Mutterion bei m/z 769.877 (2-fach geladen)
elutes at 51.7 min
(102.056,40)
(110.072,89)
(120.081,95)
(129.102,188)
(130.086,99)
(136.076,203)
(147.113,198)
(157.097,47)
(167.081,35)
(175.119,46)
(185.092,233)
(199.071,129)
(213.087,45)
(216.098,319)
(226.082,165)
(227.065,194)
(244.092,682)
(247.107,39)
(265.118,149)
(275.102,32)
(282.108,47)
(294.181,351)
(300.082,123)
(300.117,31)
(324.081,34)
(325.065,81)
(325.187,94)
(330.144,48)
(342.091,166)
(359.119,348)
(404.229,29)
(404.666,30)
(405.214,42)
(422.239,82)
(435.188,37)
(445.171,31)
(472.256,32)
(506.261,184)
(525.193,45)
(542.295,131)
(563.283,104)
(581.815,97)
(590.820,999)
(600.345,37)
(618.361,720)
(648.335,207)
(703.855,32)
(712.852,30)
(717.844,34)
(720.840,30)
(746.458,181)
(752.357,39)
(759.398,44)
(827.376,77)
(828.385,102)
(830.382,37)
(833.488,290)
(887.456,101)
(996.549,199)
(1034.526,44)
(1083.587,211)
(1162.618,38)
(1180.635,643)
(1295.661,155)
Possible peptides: {"NEDPSYSKPVQFK": "99%"}
Theoretical neutral mass: 1537.7413 Da
Intensity explained: 84%
Order not shown by the fragments: P9-V10
Assigned peaks:
147.113  y1
294.181  y2
422.239  y3
618.361  y5
746.458  y6
833.488  y7
996.549  y8
1083.587  y9
542.295  y9^2+
1180.635  y10
590.820  y10^2+
1295.661  y11
648.335  y11^2+
712.852  y12^2+
244.092  b2
359.119  b3
129.102  y1-H2O
130.086  y1-NH3
404.229  y3-H2O
405.214  y3-NH3
1162.618  y10-H2O
581.815  y10-H2O^2+
703.855  y12-H2O^2+
226.082  b2-H2O
227.065  b2-NH3
342.091  b3-NH3
525.193  b5-H2O
216.098  a2
157.097  int PS-CO
167.081  int PS-H2O
185.092  int PS
213.087  int DP
282.108  int DPS-H2O
300.117  int DPS
325.187  int PVQ
435.188  int PSYS
472.256  int PVQF
563.283  int PSYSK
102.056  immonium E
120.081  immonium F
136.076  immonium Y

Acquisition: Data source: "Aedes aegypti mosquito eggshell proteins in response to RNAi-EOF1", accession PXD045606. The sample was obtained from Aedes aegypti aegypti. Conditions of this sample: material: eggshell from mature ovarian follicles; extract: 6 M guanidine hydrochloride extraction, gel band; time: 4 days after blood meal. Digestion enzyme: trypsin. MS instrument: Q Exactive Plus.